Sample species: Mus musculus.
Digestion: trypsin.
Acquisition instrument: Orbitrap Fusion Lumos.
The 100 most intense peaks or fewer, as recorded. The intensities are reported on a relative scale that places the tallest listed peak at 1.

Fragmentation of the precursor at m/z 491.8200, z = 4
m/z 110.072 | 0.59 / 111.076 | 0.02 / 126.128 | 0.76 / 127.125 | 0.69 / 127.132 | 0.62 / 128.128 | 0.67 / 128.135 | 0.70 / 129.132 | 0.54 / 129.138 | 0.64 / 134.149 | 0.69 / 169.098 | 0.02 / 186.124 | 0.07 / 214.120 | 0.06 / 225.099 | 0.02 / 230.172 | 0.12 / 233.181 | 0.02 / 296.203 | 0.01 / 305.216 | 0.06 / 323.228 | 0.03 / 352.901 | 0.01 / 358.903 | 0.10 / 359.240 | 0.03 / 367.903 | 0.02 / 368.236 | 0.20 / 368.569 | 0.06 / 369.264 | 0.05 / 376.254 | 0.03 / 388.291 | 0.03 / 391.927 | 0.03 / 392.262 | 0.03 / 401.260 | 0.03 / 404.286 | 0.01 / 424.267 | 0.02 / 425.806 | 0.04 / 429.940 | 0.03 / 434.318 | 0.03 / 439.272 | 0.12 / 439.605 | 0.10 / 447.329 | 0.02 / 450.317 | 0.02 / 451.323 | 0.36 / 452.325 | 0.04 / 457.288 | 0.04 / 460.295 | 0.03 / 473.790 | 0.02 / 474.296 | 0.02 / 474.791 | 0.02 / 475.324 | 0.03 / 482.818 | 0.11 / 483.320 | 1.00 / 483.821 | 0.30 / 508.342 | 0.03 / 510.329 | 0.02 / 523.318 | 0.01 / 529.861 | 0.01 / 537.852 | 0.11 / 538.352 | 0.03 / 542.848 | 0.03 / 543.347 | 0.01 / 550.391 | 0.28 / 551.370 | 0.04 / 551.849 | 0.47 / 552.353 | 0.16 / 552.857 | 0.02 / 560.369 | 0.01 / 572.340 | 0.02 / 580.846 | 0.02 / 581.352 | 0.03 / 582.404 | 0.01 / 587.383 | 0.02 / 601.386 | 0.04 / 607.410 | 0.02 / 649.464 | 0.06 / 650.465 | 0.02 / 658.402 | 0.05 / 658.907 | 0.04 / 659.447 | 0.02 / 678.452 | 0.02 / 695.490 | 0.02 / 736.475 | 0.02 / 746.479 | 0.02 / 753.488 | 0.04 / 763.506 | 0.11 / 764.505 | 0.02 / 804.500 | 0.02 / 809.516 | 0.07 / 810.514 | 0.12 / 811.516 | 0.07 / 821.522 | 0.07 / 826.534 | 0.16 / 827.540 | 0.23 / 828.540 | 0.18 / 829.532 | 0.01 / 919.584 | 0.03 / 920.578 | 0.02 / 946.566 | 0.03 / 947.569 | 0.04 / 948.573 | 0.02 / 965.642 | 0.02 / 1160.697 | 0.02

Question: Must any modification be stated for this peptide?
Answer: Yes. Modification(s): a TMTpro tag on the N-terminus, a TMTpro tag on K1 and a TMTpro tag on K9.

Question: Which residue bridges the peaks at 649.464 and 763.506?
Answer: It works out to 114.042, which fits asparagine (N) (residue mass 114.043).

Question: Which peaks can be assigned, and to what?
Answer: 110.072 immonium H | 111.076 immonium H iso1 | 126.128 reporter | 127.125 reporter | 127.132 reporter | 128.128 reporter | 128.135 reporter | 129.132 reporter | 129.138 reporter | 134.149 reporter | 186.124 internal-VN-28 | 214.120 internal-VN | 305.216 intact tag | 368.236 b4^3 | 368.569 b4^3 iso1 | 369.264 b1^2 | 401.260 b5^3 | 425.806 b2^2 | 439.272 b6^3 | 439.605 b6^3 iso1 | 451.323 y1 | 452.325 y1 iso1 | 483.320 b3^2 | 483.821 b3^2 iso1 | 542.848 b4-18^2 | 543.347 b4-18^2 iso1 | 550.391 y2 | 551.849 b4^2 | 552.353 b4^2 iso1 | 552.857 b4^2 iso2 | 601.386 b5^2 | 649.464 y3 | 650.465 y3 iso1 | 658.402 b6^2 | 658.907 b6^2 iso1 | 746.479 y4-17 | 763.506 y4 | 764.505 y4 iso1 | 965.642 b3

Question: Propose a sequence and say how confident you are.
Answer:
  [TMTpro]-K[TMTpro]LDHVNVVK[TMTpro] [near certain]

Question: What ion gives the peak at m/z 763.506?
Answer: Identity of m/z 763.506: y4 - the last 4 residues (NVVK), charge 1+.

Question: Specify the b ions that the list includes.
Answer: b1, b2, b3, b4, b5 and b6.

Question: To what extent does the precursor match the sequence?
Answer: Expected m/z 491.8173; deviation +5.5 ppm.

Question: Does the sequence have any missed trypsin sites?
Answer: 1 missed: after K1.